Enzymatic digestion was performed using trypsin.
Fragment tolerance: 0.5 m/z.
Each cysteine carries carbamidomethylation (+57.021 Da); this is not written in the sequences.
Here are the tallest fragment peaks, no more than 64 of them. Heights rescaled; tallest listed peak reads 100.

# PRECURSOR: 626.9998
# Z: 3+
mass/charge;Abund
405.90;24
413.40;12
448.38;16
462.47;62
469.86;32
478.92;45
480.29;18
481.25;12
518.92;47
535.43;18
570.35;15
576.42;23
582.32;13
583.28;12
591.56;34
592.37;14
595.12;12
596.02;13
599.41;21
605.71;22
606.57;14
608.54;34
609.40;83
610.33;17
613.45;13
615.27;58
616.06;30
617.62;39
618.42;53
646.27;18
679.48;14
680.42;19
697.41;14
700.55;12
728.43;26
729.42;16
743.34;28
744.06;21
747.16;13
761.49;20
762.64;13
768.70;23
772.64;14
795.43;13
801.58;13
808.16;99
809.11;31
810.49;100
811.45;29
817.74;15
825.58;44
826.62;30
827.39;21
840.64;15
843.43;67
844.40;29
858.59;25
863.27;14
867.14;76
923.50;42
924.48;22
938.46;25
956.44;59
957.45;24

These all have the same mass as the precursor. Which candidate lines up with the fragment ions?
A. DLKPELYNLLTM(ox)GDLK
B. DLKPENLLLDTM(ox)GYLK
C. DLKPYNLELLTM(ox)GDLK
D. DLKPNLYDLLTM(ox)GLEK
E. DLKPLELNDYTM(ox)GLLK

Chosen: B (DLKPENLLLDTM(ox)GYLK). Matched b and y fragment ions: 7 for A, 19 for B, 7 for C, 6 for D and 11 for E.

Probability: 99%
Marked peaks: 480.29 [y4] | 728.43 [y6] | 843.43 [y7] | 956.44 [y8] | 478.92 [y8^2] | 535.43 [y9^2] | 697.41 [b6] | 405.90 [b7^2] | 923.50 [b8] | 462.47 [b8^2] | 518.92 [b9^2] | 576.42 [b10^2] | 700.55 [b12^2] | 867.14 [b15^2] | 810.49 [b7 or b14^2] | 729.42 [y6 M+1] | 844.40 [y7 M+1] | 924.48 [b8 M+1] | 957.45 [y8 M+1]